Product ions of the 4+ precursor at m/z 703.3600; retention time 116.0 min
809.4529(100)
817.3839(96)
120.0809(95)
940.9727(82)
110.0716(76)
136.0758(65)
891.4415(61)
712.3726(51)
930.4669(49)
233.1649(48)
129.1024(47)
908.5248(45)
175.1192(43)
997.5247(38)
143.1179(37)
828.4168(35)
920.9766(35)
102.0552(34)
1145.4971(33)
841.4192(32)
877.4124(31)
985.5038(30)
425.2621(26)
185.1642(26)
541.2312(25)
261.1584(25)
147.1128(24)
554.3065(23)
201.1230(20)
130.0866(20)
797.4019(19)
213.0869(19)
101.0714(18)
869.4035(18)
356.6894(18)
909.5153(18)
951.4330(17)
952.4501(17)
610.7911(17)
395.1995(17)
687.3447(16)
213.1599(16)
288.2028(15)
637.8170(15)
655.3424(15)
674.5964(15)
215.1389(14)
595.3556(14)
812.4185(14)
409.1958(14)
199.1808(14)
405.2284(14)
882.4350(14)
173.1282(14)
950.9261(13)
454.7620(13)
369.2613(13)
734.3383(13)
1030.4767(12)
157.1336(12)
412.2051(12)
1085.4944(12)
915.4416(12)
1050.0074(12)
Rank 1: N[Deamidated]GRPDYIIVTQRPLTDEEGTEHLR
Confidence: secure, 99%
Chemical formula: C120H192N36O42; Share of listed intensity explained: 56%; Backbone bonds with an ion: 14 of 23; From protein: Aryl hydrocarbon receptor (AHR, P35869); Location: 373-396; Species: Homo sapiens; Measured neutral mass: 2809.411 Da
Identified fragments: 175.1192 (y1 +R); 288.2028 (y2 +L); 425.2621 (y3 +H); 554.3065 (y4 +E); 655.3424 (y5 +T); 712.3726 (y6 +G); 356.6894 (y6 2+); 841.4192 (y7 +E); 1085.4944 (y9 +DE); 891.4415 (y15 2+); 940.9727 (y16 2+ +V); 997.5247 (y17 2+ +I); 674.5964 (y23 4+); 541.2312 (b5); 817.3839 (b7 +YI); 409.1958 (b7 2+); 930.4669 (b8 +I); 920.9766 (b16 2+); 985.5038 (b17 2+ +E); 1050.0074 (b18 2+ +E); 412.2051 (y7-H2O 2+); 952.4501 (y8-H2O); 882.4350 (y15-H2O 2+); 173.1282 (VT-CO internal); 185.1642 (IV-CO internal); 201.1230 (VT internal); 213.0869 (PD internal); 213.1599 (IV internal); 215.1389 (LT internal); 101.0714 (Q immonium); 102.0552 (E immonium); 110.0716 (H immonium); 136.0758 (Y immonium)

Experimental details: Sample origin: Homo sapiens. Experimental condition: material: formalin-fixed paraffin-embedded tumor tissue; clinical group: diffuse large B-cell lymphoma; mixed: patient tumor and super-SILAC cell line standard; extract: tryptic peptides, strong anion exchange fractionation. Cleaved with trypsin. These are HCD spectra.